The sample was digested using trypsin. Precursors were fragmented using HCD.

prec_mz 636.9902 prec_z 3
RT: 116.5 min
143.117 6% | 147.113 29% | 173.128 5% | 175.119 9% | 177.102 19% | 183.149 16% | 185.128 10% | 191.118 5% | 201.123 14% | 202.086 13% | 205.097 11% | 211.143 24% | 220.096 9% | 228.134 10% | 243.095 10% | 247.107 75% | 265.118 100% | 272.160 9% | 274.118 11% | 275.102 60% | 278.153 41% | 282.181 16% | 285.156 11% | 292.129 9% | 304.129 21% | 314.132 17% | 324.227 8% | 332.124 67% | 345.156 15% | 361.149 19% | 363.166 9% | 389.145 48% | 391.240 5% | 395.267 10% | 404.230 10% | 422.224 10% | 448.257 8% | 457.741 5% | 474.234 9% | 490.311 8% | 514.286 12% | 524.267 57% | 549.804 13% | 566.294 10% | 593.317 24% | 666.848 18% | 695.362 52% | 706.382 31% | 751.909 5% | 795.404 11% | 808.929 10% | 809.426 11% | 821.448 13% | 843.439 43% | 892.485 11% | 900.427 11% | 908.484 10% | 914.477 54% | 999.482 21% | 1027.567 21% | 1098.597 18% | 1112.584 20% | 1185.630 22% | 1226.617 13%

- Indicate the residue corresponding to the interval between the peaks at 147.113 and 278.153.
  The difference is 131.040, which corresponds to methionine (M), residue mass 131.040.

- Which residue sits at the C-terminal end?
  Lysine [K].

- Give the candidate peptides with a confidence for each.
  EYGGLGFSALAHSEVIMK
Probability correct: 99%

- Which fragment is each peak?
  {"147.113": "y1", "278.153": "y2", "391.240": "y3", "490.311": "y4", "706.382": "y6", "843.439": "y7", "422.224": "y7++", "914.477": "y8", "457.741": "y8++", "1027.567": "y9", "514.286": "y9++", "1098.597": "y10", "549.804": "y10++", "1185.630": "y11", "593.317": "y11++", "666.848": "y12++", "695.362": "y13++", "751.909": "y14++", "808.929": "y16++", "275.102": "b2-H2O", "332.124": "b3-H2O", "389.145": "b4-H2O", "265.118": "a2", "177.102": "internal GF-CO", "185.128": "internal AL", "205.097": "internal GF", "228.134": "internal GGL", "272.160": "internal SAL", "274.118": "internal GFS-H2O", "285.156": "internal GGLG", "292.129": "internal GFS", "363.166": "internal GFSA", "809.426": "y16++ isotope"}